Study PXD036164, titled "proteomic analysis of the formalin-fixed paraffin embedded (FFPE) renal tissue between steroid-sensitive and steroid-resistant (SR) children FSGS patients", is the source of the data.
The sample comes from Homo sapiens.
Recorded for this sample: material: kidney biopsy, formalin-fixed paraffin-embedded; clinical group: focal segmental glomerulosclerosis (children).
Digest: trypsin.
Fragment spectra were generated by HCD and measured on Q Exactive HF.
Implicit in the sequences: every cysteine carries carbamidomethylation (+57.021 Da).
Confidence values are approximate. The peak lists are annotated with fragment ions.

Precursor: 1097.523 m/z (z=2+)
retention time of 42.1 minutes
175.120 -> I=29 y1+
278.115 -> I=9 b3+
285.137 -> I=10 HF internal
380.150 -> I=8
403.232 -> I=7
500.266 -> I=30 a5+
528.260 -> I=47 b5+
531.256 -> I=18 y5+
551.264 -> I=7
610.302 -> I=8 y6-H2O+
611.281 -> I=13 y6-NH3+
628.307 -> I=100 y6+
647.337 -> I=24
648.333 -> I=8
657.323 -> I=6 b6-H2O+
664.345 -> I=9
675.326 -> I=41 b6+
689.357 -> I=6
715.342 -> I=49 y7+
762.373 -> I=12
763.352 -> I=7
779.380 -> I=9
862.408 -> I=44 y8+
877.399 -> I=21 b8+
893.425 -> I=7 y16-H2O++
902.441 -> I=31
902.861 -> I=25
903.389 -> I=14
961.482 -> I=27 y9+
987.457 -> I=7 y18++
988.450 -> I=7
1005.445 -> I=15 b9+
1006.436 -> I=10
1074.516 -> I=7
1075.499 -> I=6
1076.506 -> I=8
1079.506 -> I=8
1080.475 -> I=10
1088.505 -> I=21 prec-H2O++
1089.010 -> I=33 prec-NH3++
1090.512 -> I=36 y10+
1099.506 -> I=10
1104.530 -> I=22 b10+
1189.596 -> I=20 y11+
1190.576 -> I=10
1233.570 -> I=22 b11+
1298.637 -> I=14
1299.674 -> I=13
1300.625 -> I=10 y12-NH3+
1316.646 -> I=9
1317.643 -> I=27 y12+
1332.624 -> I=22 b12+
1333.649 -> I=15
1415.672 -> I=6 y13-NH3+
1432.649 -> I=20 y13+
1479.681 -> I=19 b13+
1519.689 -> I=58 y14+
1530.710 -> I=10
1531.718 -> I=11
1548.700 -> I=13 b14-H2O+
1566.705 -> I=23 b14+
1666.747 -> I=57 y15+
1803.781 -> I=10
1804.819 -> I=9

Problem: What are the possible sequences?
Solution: YGGLHFSDQVEVFSPPGSDR
ID confidence: 99%
Close rivals: none in contention

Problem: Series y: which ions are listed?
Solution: y1, y5, y6, y7, y8, y9, y10, y11, y12, y13, y14, y15 and y18.

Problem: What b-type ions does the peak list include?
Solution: b3, b5, b6, b8, b9, b10, b11, b12, b13 and b14.